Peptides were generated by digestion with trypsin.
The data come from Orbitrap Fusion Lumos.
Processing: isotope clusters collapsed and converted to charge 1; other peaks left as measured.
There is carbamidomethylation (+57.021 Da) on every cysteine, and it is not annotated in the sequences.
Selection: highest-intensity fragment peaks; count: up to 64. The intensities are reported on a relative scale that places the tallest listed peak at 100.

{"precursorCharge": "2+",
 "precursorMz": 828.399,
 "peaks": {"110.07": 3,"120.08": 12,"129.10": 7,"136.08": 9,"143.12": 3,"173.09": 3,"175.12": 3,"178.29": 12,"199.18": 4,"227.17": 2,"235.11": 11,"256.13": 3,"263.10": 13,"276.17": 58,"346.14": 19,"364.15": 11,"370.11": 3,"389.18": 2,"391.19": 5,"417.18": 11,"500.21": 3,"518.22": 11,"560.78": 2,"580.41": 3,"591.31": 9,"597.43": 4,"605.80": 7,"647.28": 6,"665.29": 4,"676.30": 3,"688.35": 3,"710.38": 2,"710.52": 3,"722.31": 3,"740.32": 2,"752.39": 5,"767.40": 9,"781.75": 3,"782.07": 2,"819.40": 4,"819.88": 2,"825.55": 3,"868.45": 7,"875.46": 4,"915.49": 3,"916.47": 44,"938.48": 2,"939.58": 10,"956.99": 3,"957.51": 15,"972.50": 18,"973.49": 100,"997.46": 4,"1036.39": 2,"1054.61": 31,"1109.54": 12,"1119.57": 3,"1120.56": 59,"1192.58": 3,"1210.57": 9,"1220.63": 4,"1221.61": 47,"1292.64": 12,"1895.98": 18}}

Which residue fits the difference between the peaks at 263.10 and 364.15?
The residue matching the gap of 101.05 is threonine (T), residue mass 101.05.

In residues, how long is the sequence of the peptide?
15 residues in total.

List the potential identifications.
* DFTATFGPLDSLN(deam)TR, probability 0.99

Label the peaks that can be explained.
y1 +R = 175.12; y2 +T = 276.17; y3 +N(deam) = 391.19; y5 +SL = 591.31; y8 +PLD = 916.47; y9 +G = 973.49; y10 +F = 1120.56; y10++ = 560.78; y11 +T = 1221.61; y12 +A = 1292.64; b2 +DF = 263.10; b3 +T = 364.15; b7 = 740.32; y13-H2O++ = 688.35; b3-H2O = 346.14; b4-H2O = 417.18; b5-H2O = 518.22; b6-H2O = 665.29; b7-H2O = 722.31; a2 = 235.11; p-H2O++ = 819.40; p-NH3++ = 819.88; internal-TA = 173.09; Imm-F = 120.08

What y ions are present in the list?
y1, y2, y3, y5, y8, y9, y10, y11 and y12.